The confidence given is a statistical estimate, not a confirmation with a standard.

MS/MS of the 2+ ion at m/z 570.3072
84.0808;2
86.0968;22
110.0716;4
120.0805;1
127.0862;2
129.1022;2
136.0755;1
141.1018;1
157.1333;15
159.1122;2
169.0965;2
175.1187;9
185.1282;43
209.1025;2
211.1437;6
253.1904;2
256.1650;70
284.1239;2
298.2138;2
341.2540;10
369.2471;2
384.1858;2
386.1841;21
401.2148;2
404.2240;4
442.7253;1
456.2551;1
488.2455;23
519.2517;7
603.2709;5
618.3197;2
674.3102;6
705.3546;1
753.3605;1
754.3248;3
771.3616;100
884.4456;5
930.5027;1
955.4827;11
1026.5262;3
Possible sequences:
* LAALPADSPER: 0.99
Modified residues: none; Formula: C49H82N14O17; Calculated mass: 1138.5982 Da; Precursor mass error: +1.4 ppm; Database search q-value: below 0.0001; Taxon: Amycolatopsis mediterranei; Neutral mass: 1138.600 Da; Order taken from the database: P9-E10
Ion assignments: 86.0968 (imm. L/I), 141.1018 (internal PA-28), 157.1333 (a2), 169.0965 (internal PA), 175.1187 (y1), 185.1282 (b2), 211.1437 (internal LP), 256.1650 (b3), 284.1239 (internal PAD), 341.2540 (a4), 369.2471 (b4), 384.1858 (y3-17), 386.1841 (y7^2), 401.2148 (y3), 442.7253 (y8^2), 488.2455 (y4), 603.2709 (y5), 674.3102 (y6), 771.3616 (y7), 884.4456 (y8), 955.4827 (y9), 1026.5262 (y10)

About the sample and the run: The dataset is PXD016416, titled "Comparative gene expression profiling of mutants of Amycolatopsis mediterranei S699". Organism(s): Amycolatopsis mediterranei S699. Conditions of this sample: material: cells. Digestion: trypsin. Measurements were performed with Q Exactive as the instrument.